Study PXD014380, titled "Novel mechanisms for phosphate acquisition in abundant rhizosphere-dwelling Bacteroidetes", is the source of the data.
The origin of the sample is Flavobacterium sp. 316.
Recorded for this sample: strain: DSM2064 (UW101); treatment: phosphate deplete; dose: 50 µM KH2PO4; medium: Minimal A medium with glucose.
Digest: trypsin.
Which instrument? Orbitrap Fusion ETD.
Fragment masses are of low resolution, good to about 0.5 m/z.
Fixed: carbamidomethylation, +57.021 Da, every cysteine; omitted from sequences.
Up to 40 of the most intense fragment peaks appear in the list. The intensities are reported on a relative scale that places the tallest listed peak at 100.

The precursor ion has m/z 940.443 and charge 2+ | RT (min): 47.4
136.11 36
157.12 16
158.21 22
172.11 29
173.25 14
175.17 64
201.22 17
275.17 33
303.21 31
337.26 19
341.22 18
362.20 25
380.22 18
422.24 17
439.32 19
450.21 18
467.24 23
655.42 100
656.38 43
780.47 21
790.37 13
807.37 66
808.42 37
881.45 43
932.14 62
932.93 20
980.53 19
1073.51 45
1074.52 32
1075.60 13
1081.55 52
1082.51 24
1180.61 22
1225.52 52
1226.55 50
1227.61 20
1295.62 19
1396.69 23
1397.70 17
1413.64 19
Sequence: RYFPQDMATDYIGFR [fairly high]
Mods: none
Molecular formula: C86H122N22O24S
Calculated mass: 1878.8723 Da
Backbone bonds with an ion: 4 of 14
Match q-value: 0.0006
Order not fixed by the main ion series: R1-F3, P4-D6, M7-D10, Y11-F14
Peak labels:
175.17 y1
655.42 y5
1073.51 y9
1413.64 y12
467.24 b3
807.37 b6
1225.52 b10
157.12 y1-H2O
362.20 y3-NH3
1396.69 y12-NH3
303.21 b2-NH3
450.21 b3-NH3
790.37 b6-NH3
439.32 a3
136.11 immonium Y
656.38 y5 M+1
808.42 b6 M+1
1074.52 y9 M+1
1226.55 b10 M+1
1397.70 y12-NH3 M+1